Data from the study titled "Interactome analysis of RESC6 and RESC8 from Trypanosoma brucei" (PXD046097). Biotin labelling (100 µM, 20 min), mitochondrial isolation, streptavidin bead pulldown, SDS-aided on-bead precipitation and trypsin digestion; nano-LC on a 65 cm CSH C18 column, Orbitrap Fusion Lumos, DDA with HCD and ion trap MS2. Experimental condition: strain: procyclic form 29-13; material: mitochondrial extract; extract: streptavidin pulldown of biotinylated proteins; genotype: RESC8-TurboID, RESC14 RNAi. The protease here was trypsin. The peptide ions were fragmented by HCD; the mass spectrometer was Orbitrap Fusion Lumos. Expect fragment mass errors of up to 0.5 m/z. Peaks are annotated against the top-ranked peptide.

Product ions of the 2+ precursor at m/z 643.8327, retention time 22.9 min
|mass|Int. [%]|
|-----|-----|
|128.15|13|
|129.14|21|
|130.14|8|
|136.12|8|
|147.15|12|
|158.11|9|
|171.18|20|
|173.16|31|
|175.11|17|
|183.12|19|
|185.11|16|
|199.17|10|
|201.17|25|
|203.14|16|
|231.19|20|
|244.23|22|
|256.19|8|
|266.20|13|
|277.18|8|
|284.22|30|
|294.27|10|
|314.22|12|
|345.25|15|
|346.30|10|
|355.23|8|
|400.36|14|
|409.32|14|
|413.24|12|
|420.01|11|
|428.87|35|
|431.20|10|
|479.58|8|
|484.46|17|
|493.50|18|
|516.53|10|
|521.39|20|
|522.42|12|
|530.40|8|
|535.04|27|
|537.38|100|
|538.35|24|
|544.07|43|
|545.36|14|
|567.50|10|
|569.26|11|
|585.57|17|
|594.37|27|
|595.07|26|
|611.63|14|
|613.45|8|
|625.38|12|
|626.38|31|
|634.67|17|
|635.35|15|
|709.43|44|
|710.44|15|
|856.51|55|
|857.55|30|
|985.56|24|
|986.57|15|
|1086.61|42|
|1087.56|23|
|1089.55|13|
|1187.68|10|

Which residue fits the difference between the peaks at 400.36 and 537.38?
Delta = 137.02; match: histidine (H) (residue mass 137.06).

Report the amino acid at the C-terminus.
Lysine, symbol K.

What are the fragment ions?
ion	m/z
y1-H2O	129.14
y1	147.15
a2	173.16
b2-H2O	183.12
b2	201.17
y2	244.23
b3-H2O	284.22
y6++	355.23
y3	400.36
b4-H2O	413.24
y7++	428.87
b4	431.20
y8++	493.50
y4	537.38
y4 isotope	538.35
y9++	544.07
y10++	594.37
y6	709.43
y6 isotope	710.44
y7	856.51
y7 isotope	857.55
y8	985.56
y8 isotope	986.57
y9	1086.61
y9 isotope	1087.56
y10	1187.68

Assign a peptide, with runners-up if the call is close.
{"VTTEFGDHRPK": 0.99}